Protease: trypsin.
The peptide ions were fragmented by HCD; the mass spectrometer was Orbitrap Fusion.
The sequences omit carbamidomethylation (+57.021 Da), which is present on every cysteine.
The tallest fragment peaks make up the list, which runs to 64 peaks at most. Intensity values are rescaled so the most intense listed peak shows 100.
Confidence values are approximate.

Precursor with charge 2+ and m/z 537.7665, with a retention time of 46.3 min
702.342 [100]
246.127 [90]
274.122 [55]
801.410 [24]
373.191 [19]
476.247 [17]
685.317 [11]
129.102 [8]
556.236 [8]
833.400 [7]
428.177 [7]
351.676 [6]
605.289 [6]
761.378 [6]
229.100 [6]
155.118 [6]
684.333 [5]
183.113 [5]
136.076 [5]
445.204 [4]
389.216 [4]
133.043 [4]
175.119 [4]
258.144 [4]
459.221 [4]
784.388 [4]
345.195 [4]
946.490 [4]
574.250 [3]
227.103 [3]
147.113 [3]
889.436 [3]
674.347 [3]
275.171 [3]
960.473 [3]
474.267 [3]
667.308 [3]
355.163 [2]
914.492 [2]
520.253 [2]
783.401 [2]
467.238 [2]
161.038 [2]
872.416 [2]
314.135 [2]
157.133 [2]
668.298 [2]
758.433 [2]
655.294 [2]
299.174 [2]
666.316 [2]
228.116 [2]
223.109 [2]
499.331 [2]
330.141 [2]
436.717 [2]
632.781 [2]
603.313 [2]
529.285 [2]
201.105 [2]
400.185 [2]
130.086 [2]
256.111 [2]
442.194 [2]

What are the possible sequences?
CLVPESNQK (near certain)

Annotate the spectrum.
{"129.102": "y1-H2O", "130.086": "y1-NH3", "133.043": "a1", "147.113": "y1", "227.103": "PE internal", "246.127": "a2", "256.111": "b2-H2O", "258.144": "y2-NH3", "274.122": "b2", "275.171": "y2", "314.135": "PES internal", "330.141": "SNQ internal", "345.195": "a3", "351.676": "y6^2", "373.191": "b3", "389.216": "y3", "428.177": "PESN internal", "459.221": "y4-NH3", "476.247": "y4", "556.236": "PESNQ internal", "605.289": "y5", "684.333": "y6-H2O", "685.317": "y6-NH3", "702.342": "y6", "783.401": "y7-H2O", "784.388": "y7-NH3", "801.410": "y7", "914.492": "y8"}

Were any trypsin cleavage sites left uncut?
No site was missed.

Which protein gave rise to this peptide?
S-adenosylmethionine-dependent nucleotide dehydratase RSAD2 (RSAD2, Q8WXG1), residues 288 to 296.

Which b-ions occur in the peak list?
b2 and b3.

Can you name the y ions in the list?
y1, y2, y3, y4, y5, y6, y7 and y8.